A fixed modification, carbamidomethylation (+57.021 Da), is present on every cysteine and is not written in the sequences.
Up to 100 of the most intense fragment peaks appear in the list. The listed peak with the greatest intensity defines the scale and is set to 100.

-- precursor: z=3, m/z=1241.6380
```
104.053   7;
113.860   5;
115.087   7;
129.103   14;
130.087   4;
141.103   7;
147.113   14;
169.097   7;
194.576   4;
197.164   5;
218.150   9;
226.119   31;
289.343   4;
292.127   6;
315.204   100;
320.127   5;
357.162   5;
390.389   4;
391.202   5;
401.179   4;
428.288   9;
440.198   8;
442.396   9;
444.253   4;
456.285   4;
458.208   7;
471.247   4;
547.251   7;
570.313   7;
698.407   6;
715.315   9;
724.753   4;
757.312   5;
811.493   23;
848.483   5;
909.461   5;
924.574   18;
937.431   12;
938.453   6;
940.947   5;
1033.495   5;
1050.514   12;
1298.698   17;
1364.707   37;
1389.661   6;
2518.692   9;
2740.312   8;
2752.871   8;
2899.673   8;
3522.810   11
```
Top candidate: KIVDEILLGEGMPQMTSMTVGQPGTYQYNLIPAK
Confidence in the match: good
Other contenders: -
Mods: none | Chemical formula: C165H268N40O51S3 | Precursor error: +4.1 ppm | Backbone bonds with an ion: 10 of 33 | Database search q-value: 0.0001
Assignments:
m/z 147.113: y1
m/z 218.150: y2
m/z 315.204: y3
m/z 428.288: y4
m/z 1364.707: y12
m/z 456.285: b4
m/z 698.407: b6
m/z 811.493: b7
m/z 924.574: b8
m/z 1298.698: b12
m/z 129.103: y1-H2O
m/z 130.087: y1-NH3
m/z 141.103: internal PA-CO
m/z 169.097: internal PA
m/z 226.119: internal PQ
m/z 292.127: internal YQ
m/z 320.127: internal MTS
m/z 458.208: internal PQMT
m/z 471.247: internal DEIL
m/z 547.251: internal PGTYQ
m/z 104.053: imm(M)

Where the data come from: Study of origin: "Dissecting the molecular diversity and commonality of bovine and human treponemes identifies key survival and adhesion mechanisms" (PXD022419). Experimental condition: material: cell pellet. Cleavage enzyme: trypsin. Spectra were acquired on Q Exactive.